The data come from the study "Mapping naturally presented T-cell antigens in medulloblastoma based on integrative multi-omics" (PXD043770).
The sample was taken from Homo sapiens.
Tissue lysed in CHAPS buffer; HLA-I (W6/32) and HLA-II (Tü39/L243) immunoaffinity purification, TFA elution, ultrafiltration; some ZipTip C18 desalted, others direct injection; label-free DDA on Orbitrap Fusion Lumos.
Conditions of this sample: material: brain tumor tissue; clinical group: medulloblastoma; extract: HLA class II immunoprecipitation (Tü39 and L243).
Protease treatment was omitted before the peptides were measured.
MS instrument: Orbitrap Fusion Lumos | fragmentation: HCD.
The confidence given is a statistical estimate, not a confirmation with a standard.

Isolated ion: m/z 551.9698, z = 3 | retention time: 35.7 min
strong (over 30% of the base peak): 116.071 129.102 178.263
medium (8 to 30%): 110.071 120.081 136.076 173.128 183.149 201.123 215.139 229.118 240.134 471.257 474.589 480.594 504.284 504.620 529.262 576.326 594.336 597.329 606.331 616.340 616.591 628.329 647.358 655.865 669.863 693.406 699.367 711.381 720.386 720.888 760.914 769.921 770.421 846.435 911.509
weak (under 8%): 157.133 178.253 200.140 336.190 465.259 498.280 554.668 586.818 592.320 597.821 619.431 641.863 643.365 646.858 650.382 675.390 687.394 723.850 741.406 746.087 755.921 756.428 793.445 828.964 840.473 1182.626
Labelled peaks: {"116.071": "y1 +P", "215.139": "y2 +V", "229.118": "b2 +VE", "529.262": "b5 +KGD", "628.329": "b6 +V", "699.367": "b7 +A", "846.435": "b8 +F", "669.863": "b12²⁺", "720.386": "b13²⁺ +T", "769.921": "b14²⁺ +V", "711.381": "b13-H2O²⁺", "760.914": "b14-H2O²⁺", "201.123": "a2", "110.071": "immonium H", "120.081": "immonium F", "720.888": "b13²⁺ iso1", "770.421": "b14²⁺ iso1"}
Sequence: VEKGDVAFVKHQTVP
Estimated confidence: firm, 99%
Elemental formula: C75H120N20O22
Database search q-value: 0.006
Protein match: Serotransferrin (TF, P02787)
Location: 544-558
Taxon: Homo sapiens
Order not shown by the fragments: V1-E2, K3-D5, V9-Q12